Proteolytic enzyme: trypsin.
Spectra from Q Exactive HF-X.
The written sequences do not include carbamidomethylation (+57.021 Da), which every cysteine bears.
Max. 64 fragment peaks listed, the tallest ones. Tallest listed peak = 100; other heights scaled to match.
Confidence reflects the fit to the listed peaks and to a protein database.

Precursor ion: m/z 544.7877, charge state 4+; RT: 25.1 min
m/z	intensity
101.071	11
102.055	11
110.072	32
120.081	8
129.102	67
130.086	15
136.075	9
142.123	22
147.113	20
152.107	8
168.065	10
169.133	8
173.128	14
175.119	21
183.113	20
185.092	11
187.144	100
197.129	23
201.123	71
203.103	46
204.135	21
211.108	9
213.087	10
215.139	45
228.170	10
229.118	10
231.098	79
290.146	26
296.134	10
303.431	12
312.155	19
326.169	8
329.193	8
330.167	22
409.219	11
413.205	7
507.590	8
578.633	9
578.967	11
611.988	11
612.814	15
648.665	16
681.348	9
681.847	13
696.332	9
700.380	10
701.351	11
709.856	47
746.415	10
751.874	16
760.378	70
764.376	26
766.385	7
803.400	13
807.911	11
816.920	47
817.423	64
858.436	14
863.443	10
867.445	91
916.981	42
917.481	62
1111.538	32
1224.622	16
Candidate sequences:
* ITEVTLTGHISYDRKEEGK [confident, 99%]
Molecular formula: C94H154N26O33; Calculated mass: 2175.1172 Da; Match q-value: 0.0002; Observed mass: 2175.122 Da; Order taken from the database: I1-T2, S11-D13, R14-E17
Peak annotations:
101.071	11	?
102.055	11	imm(E)
110.072	32	imm(H)
120.081	8	?
129.102	67	y1-18
130.086	15	y1-17
136.075	9	imm(Y)
142.123	22	?
147.113	20	y1
152.107	8	?
168.065	10	?
169.133	8	?
173.128	14	int VT-28
175.119	21	?
183.113	20	int VT-18
185.092	11	?
187.144	100	a2
197.129	23	b2-18
201.123	71	int VT
203.103	46	int TE-28
204.135	21	y2
211.108	9	int EV-18
213.087	10	int TE-18
215.139	45	b2
228.170	10	?
229.118	10	int EV
231.098	79	int TE
290.146	26	?
296.134	10	int TGH
303.431	12	?
312.155	19	int TEV-18
326.169	8	b3-18
329.193	8	?
330.167	22	int TEV
409.219	11	int LTGH
413.205	7	?
507.590	8	?
578.633	9	y15^3+
578.967	11	y15^3+ isotope
611.988	11	?
612.814	15	y10^2+
648.665	16	?
681.348	9	y11^2+
681.847	13	y11^2+ isotope
696.332	9	?
700.380	10	?
701.351	11	?
709.856	47	y12^2+
746.415	10	y6
751.874	16	?
760.378	70	y13^2+
764.376	26	?
766.385	7	?
803.400	13	?
807.911	11	y14-18^2+
816.920	47	y14^2+
817.423	64	y14^2+ isotope
858.436	14	y15-18^2+
863.443	10	?
867.445	91	y15^2+
916.981	42	y16^2+
917.481	62	y16^2+ isotope
1111.538	32	y9
1224.622	16	y10